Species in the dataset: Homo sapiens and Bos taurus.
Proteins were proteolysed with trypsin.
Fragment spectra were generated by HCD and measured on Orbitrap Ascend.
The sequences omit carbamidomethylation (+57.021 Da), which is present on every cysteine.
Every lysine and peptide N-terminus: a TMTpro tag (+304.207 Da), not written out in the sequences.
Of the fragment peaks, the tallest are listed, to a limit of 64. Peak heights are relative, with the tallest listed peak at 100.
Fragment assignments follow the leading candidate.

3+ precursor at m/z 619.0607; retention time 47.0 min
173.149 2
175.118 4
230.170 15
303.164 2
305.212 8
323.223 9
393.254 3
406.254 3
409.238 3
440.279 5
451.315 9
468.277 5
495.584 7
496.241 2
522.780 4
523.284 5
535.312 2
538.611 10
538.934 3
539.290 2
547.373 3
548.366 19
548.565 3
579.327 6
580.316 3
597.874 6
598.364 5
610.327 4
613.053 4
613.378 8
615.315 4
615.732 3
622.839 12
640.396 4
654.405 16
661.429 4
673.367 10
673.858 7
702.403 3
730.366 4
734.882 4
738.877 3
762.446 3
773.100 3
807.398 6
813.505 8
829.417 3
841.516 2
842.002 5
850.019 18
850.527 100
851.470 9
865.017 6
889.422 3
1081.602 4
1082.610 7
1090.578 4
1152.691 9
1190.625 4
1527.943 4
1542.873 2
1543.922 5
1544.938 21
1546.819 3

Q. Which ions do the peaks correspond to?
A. 451.315 [y1 +K], 548.366 [y2 +P], 547.373 [y4 2+ +KL], 406.254 [b1 +T], 535.312 [b2 +E], 762.446 [b4 +LN], 597.874 [b5 2+ +K], 654.405 [b6 2+ +L], 613.053 [parent-H2O 3+], 613.378 [parent-NH3 3+], 305.212 [whole tag]

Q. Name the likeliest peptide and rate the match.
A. TELNKLPK
Assignment confidence: confident, 99%
Lower-ranked matches: none in contention

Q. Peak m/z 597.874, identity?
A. Ion b5 2+ is the peak at m/z 597.874: the first 5 residues (TELNK), charge 2+.

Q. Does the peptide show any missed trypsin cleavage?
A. No cut occurred after K5, so the count is 1.

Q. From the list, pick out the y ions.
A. y1, y2 and y4.